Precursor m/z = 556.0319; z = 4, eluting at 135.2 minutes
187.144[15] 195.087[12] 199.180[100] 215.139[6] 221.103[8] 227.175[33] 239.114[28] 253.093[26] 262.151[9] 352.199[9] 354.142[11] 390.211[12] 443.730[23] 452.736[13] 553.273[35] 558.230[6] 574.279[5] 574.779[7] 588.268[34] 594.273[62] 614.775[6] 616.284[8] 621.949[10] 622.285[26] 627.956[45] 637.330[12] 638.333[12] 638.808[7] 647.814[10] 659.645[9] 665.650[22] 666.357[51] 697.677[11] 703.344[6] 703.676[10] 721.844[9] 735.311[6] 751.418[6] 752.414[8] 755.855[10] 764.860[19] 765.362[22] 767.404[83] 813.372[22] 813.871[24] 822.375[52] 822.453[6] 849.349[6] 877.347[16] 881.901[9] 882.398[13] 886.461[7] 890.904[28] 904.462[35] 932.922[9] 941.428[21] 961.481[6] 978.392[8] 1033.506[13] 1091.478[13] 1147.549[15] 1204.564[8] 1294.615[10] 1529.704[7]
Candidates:
- LLITHDSFFNEHTLYQSR - very high
Modifications: none | Molecular formula: C101H149N27O30 | Theoretical neutral mass: 2220.0964 Da | Share of listed intensity explained: 79% | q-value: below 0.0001 | From protein: Arginine--tRNA ligase (argS, Q8KGF3) | Residues: 241-258 | Precursor neutral mass: 2220.098 Da
Matched peaks: [(262.151, "y2+"), (390.211, "y3+"), (553.273, "y4+"), (666.357, "y5+"), (767.404, "y6+"), (904.462, "y7+"), (452.736, "y7++"), (1033.506, "y8+"), (1147.549, "y9+"), (574.279, "y9++"), (1294.615, "y10+"), (647.814, "y10++"), (764.860, "y12++"), (822.375, "y13++"), (890.904, "y14++"), (594.273, "y14+++"), (941.428, "y15++"), (627.956, "y15+++"), (665.650, "y16+++"), (703.344, "y17+++"), (227.175, "b2+"), (886.461, "y7-H2O+"), (443.730, "y7-H2O++"), (638.808, "y10-H2O++"), (755.855, "y12-H2O++"), (813.372, "y13-H2O++"), (881.901, "y14-H2O++"), (882.398, "y14-NH3++"), (932.922, "y15-NH3++"), (199.180, "a2+"), (187.144, "IT-CO internal"), (215.139, "IT internal"), (221.103, "TH-H2O internal"), (239.114, "TH internal"), (253.093, "HD internal"), (352.199, "ITH internal"), (354.142, "THD internal"), (574.779, "y9++ 13C"), (703.676, "y17+++ 13C"), (765.362, "y12++ 13C"), (813.871, "y13-H2O++ 13C")]

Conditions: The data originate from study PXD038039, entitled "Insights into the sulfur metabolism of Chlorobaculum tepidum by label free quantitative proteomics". Species of origin: Chlorobaculum tepidum TLS. Experimental condition: material: whole cell lysate; time: 20 hours post incubation. Peptides were generated by digestion with trypsin. Fragmentation: HCD.